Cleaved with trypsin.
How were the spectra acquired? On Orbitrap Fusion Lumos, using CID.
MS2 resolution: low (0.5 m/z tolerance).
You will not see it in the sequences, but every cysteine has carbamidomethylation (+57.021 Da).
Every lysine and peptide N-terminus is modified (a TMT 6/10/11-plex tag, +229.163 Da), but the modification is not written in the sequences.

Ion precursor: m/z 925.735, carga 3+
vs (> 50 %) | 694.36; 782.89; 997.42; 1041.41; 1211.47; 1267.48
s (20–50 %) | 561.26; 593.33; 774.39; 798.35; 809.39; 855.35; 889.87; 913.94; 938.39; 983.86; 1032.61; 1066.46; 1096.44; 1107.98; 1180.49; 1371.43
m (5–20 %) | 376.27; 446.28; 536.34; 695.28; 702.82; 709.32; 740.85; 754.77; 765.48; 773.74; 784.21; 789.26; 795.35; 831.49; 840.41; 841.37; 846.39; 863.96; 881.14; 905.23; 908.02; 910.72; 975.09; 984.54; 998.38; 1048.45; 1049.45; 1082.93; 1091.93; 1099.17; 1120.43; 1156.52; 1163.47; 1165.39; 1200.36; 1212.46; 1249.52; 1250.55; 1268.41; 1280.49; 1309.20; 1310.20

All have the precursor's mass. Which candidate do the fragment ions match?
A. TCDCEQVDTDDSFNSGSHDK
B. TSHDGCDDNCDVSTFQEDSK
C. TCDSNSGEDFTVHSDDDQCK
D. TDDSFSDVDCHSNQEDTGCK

D fits best. Matching b and y ions: 4 for A, 5 for B, 7 for C and 30 for D.

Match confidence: very high, 99%
Matched peaks:
m/z 376.27: y1
m/z 536.34: y2
m/z 593.33: y3
m/z 694.36: y4
m/z 809.39: y5
m/z 938.39: y6
m/z 1066.46: y7
m/z 1180.49: y8
m/z 1267.48: y9
m/z 702.82: y10^2
m/z 782.89: y11^2
m/z 840.41: y12^2
m/z 889.87: y13^2
m/z 1107.98: y17^2
m/z 1165.39: y18^2
m/z 446.28: b2
m/z 561.26: b3
m/z 795.35: b5
m/z 997.42: b7
m/z 1096.44: b8
m/z 1211.47: b9
m/z 1371.43: b10
m/z 754.77: b11^2
m/z 798.35: b12^2
m/z 855.35: b13^2
m/z 983.86: b15^2
m/z 1041.41: b16^2
m/z 1091.93: b17^2
m/z 1120.43: b18^2
m/z 1200.36: b19^2
m/z 1048.45: y7-H2O
m/z 1049.45: y7-NH3
m/z 1163.47: y8-NH3
m/z 1249.52: y9-H2O
m/z 773.74: y11-H2O^2
m/z 831.49: y12-H2O^2
m/z 1156.52: y18-H2O^2
m/z 789.26: b12-H2O^2
m/z 846.39: b13-H2O^2
m/z 975.09: b15-H2O^2
m/z 1082.93: b17-H2O^2
m/z 695.28: y4+i
m/z 998.38: b7+i
m/z 1212.46: b9+i
m/z 1268.41: y9+i